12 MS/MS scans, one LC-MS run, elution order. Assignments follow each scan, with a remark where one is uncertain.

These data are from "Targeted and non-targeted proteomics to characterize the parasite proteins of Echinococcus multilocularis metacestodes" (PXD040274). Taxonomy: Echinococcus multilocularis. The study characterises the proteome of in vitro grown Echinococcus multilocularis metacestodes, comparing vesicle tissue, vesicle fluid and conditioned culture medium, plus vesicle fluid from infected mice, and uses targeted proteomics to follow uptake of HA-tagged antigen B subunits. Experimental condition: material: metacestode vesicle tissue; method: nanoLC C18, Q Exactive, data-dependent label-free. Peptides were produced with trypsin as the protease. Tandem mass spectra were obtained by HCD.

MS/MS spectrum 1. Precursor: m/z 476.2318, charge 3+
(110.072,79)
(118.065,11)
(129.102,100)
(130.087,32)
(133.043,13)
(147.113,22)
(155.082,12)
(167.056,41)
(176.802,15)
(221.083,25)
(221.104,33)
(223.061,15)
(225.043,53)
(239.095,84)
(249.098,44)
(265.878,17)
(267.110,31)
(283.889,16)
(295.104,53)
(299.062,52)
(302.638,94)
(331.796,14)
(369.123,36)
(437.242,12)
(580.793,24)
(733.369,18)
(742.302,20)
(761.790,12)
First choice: EHPDSKDTIQEK
Assignment confidence: 85%
Calculated mass: 1425.6736 Da | Error: -0.0 ppm | Explained intensity: 36% | Residues whose order the peaks leave open: E1-H2, P3-K6, D7-E11
Assigned peaks:
147.113,y1
733.369,y6
580.793,y10^2
267.110,b2
129.102,y1-H2O
130.087,y1-NH3
249.098,b2-H2O
110.072,H immonium

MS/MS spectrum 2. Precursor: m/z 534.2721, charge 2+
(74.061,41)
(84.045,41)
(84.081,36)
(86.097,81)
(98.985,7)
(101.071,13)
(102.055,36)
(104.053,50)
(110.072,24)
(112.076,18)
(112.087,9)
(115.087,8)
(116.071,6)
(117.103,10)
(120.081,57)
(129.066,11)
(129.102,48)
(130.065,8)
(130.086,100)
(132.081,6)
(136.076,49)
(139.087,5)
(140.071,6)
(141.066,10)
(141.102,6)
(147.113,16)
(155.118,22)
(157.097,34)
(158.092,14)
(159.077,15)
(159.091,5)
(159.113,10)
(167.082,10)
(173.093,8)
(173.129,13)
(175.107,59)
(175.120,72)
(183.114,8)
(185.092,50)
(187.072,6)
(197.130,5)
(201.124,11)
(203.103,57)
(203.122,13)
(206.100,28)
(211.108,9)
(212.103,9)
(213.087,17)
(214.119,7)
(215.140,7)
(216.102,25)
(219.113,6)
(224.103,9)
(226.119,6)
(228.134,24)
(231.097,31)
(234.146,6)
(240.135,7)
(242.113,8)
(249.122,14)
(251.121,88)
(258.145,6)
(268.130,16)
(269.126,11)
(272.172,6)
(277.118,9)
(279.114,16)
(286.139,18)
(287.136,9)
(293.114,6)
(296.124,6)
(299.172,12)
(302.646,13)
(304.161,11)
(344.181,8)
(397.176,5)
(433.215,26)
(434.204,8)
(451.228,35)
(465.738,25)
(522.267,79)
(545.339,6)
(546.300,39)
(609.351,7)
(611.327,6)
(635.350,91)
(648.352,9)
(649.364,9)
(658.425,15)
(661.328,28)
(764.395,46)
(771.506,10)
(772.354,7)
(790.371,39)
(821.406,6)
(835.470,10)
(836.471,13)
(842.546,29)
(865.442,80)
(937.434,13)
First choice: unidentified
Seems to contain ions of: MFEDLGNSR (2+), giving y1 175.120, b2 279.114, y4 433.215, y5 546.300, y6 661.328, y7 790.371, y8 937.434

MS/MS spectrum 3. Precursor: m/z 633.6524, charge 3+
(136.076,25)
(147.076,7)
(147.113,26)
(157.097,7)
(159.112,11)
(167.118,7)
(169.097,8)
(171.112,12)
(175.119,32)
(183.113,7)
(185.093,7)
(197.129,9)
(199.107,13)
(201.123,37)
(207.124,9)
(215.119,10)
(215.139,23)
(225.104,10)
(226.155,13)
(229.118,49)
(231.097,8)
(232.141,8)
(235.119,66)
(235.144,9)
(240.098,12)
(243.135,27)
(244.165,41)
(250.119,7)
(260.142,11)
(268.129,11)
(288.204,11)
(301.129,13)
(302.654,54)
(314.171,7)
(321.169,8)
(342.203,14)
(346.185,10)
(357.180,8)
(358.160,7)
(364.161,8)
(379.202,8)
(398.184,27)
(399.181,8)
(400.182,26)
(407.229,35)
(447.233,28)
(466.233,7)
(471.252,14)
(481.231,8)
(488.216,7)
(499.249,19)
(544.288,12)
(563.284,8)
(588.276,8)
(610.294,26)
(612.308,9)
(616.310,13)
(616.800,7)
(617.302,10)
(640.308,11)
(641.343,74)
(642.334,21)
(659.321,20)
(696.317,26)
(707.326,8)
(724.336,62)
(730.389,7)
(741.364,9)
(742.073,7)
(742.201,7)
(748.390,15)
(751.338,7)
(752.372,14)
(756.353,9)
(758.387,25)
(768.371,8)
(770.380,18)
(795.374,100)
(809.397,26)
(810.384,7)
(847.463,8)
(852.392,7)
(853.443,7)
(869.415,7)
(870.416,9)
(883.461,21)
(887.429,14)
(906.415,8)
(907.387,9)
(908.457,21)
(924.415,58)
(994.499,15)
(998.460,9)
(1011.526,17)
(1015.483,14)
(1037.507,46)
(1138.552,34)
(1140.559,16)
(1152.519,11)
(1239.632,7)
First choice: no reliable match
Seems to contain ions of: LDLEANYTNGR (2+), giving y1 175.119, b2 229.118, y2 232.141, b3 342.203, y3 346.185, y4 447.233, y5 610.294, y6 724.336, y7 795.374, y8 924.415, y9 1037.507

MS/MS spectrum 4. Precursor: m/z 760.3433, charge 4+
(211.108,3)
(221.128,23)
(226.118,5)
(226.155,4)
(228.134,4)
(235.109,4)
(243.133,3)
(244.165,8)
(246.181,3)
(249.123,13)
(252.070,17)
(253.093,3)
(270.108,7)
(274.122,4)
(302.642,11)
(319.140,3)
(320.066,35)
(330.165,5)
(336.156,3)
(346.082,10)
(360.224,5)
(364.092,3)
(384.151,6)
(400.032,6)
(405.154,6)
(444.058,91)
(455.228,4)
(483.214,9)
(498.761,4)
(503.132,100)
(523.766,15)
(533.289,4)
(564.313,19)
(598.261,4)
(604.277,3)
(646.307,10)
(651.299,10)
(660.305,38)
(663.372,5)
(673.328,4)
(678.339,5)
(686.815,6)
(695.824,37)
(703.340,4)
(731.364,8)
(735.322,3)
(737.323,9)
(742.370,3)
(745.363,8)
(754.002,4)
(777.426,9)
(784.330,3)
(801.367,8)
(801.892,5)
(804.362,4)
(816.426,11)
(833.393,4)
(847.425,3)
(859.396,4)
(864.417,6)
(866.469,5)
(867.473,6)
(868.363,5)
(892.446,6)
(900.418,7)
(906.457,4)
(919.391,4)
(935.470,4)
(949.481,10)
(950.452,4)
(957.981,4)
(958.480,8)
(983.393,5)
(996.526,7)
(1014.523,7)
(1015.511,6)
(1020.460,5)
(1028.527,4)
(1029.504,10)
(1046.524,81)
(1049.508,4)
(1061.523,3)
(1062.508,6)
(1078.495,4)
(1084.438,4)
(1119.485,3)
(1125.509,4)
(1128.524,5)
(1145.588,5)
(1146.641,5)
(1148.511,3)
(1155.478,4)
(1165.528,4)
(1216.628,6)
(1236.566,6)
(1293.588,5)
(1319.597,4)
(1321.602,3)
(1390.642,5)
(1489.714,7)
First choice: no confident match

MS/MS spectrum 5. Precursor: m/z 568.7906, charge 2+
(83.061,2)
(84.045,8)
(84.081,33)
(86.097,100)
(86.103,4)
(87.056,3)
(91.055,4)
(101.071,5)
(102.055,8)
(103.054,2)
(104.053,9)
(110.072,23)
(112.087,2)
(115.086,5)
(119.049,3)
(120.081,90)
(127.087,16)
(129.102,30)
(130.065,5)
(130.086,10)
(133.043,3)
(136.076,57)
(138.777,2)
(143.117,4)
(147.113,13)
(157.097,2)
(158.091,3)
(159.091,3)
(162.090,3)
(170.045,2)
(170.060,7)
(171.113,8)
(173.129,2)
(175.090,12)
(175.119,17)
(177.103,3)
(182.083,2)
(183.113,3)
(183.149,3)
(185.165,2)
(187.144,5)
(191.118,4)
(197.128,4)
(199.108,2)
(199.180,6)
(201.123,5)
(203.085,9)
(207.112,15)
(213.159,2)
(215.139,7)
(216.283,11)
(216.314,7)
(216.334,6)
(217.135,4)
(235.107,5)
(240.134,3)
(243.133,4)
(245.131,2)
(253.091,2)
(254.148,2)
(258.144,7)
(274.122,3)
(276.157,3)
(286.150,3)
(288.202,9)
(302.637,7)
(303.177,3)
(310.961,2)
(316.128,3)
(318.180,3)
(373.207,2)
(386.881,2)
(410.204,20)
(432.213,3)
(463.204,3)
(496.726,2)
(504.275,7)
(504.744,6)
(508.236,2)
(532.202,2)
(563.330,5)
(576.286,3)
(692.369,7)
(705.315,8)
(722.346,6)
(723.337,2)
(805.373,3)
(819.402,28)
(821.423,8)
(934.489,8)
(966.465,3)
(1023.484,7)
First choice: no reliable match

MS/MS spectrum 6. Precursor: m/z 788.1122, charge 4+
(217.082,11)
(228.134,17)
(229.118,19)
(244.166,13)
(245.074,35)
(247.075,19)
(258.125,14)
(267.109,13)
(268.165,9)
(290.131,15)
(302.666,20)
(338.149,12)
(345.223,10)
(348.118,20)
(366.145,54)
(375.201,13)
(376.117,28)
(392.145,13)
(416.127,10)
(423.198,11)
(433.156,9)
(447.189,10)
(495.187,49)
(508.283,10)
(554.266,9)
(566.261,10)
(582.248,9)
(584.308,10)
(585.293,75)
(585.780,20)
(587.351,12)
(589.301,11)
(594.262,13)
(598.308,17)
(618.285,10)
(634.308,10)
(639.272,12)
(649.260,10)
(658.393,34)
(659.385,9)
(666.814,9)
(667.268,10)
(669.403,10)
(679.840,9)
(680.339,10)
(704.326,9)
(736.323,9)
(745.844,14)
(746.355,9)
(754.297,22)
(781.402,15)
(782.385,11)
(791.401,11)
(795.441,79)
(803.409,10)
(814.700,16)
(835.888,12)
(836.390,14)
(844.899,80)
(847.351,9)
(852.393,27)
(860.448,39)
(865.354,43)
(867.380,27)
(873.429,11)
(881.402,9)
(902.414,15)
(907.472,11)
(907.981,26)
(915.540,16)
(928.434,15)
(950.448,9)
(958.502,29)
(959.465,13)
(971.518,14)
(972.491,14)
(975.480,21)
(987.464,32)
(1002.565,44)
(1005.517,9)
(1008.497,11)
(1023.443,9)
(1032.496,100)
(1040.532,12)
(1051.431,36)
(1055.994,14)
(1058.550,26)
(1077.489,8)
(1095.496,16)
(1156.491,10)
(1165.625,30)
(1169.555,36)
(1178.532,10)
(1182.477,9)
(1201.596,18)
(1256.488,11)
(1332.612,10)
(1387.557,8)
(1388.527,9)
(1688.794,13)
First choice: not identified

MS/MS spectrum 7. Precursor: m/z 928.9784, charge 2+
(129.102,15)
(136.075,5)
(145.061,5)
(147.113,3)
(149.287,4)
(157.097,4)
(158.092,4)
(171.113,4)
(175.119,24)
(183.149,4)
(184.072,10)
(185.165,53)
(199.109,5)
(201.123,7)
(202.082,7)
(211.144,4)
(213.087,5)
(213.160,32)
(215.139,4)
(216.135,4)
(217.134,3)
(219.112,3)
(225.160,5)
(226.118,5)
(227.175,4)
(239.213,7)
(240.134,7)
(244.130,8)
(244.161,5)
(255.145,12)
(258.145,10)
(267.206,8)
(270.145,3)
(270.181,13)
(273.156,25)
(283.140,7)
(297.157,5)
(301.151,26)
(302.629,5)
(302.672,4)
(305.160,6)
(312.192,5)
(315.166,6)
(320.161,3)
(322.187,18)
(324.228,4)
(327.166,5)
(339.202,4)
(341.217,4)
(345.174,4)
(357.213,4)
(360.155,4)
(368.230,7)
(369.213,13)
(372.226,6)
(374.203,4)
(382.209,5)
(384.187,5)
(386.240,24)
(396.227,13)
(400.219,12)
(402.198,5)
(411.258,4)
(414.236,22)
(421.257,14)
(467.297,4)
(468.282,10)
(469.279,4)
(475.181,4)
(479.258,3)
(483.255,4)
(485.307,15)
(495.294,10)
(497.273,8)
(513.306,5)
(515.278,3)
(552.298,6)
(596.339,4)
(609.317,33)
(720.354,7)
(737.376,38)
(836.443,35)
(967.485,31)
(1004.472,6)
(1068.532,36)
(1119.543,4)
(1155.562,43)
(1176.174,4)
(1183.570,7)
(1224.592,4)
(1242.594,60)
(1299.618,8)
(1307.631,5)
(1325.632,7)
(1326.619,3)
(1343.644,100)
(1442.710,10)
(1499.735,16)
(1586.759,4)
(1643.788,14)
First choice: VLGSGVTSSTMVQGMVFR via the M+1 peak
Assignment confidence: 90%
Calculated mass: 1854.9332 Da | Explained intensity: 74% | Residues whose order the peaks leave open: V1-L2
Assigned peaks:
175.119,y1
322.187,y2
421.257,y3
552.298,y4
609.317,y5
737.376,y6
836.443,y7
967.485,y8
1068.532,y9
1155.562,y10
1242.594,y11
1343.644,y12
1442.710,y13
1499.735,y14
1586.759,y15
1643.788,y16
213.160,b2
270.181,b3
357.213,b4
414.236,b5
513.306,b6
158.092,y1-NH3
305.160,y2-NH3
720.354,y6-NH3
1224.592,y11-H2O
1325.632,y12-H2O
1326.619,y12-NH3
339.202,b4-H2O
396.227,b5-H2O
495.294,b6-H2O
596.339,b7-H2O
185.165,a2
386.240,a5
485.307,a6
129.102,internal GV-CO
145.061,internal GS
157.097,internal GV
171.113,internal LG
184.072,internal GSG-H2O
201.123,internal VT
202.082,internal GSG
226.118,internal SGV-H2O
240.134,internal LGS-H2O
244.130,internal SGV
258.145,internal LGS
301.151,internal GSGV
315.166,internal LGSG
345.174,internal SGVT

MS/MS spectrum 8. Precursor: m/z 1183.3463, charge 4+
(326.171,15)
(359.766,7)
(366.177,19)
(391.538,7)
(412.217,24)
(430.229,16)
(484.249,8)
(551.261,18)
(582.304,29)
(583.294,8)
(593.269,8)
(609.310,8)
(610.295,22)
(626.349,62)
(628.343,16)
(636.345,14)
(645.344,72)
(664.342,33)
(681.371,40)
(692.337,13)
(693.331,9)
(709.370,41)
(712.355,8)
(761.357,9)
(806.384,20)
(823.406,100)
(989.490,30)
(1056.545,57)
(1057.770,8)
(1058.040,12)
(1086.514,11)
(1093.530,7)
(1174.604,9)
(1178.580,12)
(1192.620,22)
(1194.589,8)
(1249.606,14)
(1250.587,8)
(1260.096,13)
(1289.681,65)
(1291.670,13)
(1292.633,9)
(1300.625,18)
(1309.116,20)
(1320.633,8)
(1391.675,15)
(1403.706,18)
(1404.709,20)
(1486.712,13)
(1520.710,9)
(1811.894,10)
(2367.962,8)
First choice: not identified

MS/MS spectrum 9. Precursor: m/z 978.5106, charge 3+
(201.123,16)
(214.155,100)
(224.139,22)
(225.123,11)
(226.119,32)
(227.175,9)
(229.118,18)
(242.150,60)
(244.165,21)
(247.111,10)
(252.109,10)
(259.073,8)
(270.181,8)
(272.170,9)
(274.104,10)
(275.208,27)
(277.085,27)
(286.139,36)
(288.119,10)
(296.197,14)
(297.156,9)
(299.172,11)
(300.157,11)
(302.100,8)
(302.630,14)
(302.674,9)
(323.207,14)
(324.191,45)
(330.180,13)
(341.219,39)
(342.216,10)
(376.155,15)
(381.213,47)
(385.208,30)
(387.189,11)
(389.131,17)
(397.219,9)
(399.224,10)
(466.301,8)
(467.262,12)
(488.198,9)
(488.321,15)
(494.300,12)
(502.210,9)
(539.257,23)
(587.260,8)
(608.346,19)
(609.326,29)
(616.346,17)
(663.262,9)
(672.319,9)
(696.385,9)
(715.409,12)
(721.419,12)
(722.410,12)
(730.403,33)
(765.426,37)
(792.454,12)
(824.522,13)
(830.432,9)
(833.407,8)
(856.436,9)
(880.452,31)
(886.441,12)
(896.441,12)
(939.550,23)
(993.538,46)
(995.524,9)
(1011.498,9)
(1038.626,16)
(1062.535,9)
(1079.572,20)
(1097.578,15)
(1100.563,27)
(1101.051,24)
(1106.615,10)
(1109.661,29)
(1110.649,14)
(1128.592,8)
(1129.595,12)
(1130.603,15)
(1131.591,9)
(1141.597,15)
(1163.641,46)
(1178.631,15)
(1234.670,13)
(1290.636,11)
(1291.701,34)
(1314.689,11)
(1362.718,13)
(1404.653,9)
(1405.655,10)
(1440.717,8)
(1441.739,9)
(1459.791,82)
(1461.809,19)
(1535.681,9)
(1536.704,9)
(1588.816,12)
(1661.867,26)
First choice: unknown

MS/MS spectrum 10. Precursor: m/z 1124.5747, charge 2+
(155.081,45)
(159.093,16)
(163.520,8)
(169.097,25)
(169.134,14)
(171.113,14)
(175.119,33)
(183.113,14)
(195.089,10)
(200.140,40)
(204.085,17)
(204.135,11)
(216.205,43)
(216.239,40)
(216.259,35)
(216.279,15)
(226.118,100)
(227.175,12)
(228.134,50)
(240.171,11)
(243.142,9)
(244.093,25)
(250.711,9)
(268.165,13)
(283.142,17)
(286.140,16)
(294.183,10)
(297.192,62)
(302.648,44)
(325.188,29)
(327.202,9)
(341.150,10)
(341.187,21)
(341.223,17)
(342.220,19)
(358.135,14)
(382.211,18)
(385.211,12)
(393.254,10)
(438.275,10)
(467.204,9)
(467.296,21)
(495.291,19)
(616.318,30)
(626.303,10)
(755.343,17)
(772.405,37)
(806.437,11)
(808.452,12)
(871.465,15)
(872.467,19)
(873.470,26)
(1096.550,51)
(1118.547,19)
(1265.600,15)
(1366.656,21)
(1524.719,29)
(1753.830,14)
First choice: no reliable match

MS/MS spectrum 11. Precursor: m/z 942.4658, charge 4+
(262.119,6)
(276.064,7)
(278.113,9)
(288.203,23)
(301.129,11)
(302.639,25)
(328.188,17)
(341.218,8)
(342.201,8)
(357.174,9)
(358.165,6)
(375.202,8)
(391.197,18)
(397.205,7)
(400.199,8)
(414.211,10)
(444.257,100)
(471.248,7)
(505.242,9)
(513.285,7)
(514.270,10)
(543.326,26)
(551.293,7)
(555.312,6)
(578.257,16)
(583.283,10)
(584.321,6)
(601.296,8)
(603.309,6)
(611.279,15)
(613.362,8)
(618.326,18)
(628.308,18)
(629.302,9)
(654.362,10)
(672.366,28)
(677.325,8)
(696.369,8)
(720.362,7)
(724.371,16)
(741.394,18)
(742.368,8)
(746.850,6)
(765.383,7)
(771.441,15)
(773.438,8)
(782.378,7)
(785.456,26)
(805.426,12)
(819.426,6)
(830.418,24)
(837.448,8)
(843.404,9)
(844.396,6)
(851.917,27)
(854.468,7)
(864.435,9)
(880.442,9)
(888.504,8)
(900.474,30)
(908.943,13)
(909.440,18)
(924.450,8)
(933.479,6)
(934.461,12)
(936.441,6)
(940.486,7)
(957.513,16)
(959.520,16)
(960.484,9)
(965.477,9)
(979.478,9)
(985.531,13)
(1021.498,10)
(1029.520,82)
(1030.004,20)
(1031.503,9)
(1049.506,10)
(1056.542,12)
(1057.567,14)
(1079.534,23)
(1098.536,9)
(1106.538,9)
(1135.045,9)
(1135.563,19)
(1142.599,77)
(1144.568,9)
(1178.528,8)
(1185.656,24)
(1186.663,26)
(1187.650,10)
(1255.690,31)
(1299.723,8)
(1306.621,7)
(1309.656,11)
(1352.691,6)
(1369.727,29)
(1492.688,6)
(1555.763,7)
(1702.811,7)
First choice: none found

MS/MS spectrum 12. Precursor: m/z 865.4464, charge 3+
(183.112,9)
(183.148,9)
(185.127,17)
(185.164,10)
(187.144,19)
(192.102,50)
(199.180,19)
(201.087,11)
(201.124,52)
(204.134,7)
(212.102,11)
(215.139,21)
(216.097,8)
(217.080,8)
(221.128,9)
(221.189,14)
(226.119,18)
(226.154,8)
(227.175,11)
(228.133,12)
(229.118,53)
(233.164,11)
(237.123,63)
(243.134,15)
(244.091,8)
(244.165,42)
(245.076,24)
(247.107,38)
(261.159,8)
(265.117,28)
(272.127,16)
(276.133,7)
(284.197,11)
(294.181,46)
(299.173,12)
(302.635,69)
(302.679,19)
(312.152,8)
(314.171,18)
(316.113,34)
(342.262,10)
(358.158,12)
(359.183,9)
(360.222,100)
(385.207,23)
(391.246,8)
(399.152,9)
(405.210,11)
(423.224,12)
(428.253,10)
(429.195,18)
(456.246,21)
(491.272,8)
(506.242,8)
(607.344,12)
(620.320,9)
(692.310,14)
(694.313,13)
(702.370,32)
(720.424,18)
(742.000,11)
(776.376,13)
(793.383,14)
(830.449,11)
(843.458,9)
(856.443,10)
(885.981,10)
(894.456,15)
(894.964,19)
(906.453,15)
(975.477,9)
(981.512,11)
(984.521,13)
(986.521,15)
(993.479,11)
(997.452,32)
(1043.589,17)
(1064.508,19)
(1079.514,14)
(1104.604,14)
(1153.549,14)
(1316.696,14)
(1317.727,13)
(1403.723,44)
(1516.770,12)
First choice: not identified